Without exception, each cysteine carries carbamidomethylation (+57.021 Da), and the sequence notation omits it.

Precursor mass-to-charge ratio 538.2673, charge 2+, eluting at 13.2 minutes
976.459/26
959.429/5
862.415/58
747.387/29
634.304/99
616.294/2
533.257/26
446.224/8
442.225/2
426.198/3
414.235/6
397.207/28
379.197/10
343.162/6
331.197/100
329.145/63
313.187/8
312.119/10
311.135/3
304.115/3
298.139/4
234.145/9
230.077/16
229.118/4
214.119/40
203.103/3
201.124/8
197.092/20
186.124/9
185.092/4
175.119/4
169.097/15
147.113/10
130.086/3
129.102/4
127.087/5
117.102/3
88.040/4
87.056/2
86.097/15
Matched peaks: 147.113: y1, 234.145: y2, 331.197: y3, 446.224: y4, 533.257: y5, 634.304: y6, 747.387: y7, 862.415: y8, 976.459: y9, 214.119: b2, 329.145: b3, 442.225: b4, 129.102: y1-18, 130.086: y1-17, 313.187: y3-18, 616.294: y6-18, 959.429: y9-17, 197.092: b2-17, 311.135: b3-18, 312.119: b3-17, 186.124: a2, 414.235: a4, 185.092: int PS, 201.124: int DI-28, 229.118: int DI, 230.077: int ND, 304.115: int TSD, 343.162: int NDI, 86.097: immonium L/I, 87.056: immonium N, 88.040: immonium D
Proposed sequence: VNDITSDPSK
Estimated probability: 99%
Modified residues: none; Precursor error: +0.7 ppm; Cleavages seen: 9 of 9; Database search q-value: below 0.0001; Protein: Staphylococcal nuclease domain-containing protein 1 (NEZAVI_LOCUS5186, A0A9P0EE14); Position in protein: 504-513; Taxon: Nezara viridula; Observed mass: 1074.520 Da

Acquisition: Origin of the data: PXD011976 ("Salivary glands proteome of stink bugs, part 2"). Organism: Nezara viridula. The sample: material: salivary glands; sex and stage: mature female; extract: soluble protein extract, trypsin digest. Proteins were digested with trypsin. Source instrument: Q Exactive Plus.